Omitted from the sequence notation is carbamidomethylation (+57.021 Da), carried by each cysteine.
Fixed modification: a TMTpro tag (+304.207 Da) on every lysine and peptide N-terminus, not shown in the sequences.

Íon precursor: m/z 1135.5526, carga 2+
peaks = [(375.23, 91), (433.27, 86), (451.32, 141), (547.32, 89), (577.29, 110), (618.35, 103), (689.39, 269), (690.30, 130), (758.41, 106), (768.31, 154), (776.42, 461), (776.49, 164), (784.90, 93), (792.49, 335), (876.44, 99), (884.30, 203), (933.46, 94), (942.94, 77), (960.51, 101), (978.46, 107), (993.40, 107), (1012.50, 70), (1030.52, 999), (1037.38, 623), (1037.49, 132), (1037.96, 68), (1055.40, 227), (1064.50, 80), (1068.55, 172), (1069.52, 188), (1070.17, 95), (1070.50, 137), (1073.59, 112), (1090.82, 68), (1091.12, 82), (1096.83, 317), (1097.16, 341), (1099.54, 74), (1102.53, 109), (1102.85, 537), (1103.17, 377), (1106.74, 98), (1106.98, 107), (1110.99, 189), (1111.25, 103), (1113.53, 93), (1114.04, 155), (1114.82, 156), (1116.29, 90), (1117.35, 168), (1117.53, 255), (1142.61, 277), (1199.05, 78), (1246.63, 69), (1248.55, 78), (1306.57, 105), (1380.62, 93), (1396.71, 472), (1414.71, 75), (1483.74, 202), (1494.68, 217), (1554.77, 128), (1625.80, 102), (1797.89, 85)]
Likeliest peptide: QNAASPSLS[Phospho]PGGLESDLSR
Reliability: near certain, 99%
Formula: C85[13C]7H154N25[15N]2O37P | Monoisotopic mass: 2269.0912 Da | Mass error: -0.2 ppm | Bond coverage: 12 of 18 | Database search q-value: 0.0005 | Source protein: Rho GTPase-activating protein 27 (Arhgap27, A2AB59) | Protein's organism: Mus musculus | Observed mass: 2269.091 Da | Order taken from the database: P6-S7, G12-E14, S15-D16, L17-R19
Fragment annotation:
375.23,y3
577.29,y5
876.44,y8
933.46,y9
1030.52,y10
1494.68,y14
433.27,b1
547.32,b2
618.35,b3
689.39,b4
776.42,b5
960.51,b7
1073.59,b8
1012.50,y10-H2O
1099.54,y11-H3PO4
1396.71,y14-H3PO4
1483.74,y15-H3PO4
1554.77,y16-H3PO4
1625.80,y17-H3PO4
758.41,b5-H2O
1142.61,b9-H3PO4
1797.89,b16-H3PO4

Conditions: Origin (species): Mus musculus. Sample conditions: material: bone marrow-derived macrophages. Protease: trypsin. Mass spectrometer Orbitrap Eclipse, fragmentation CID.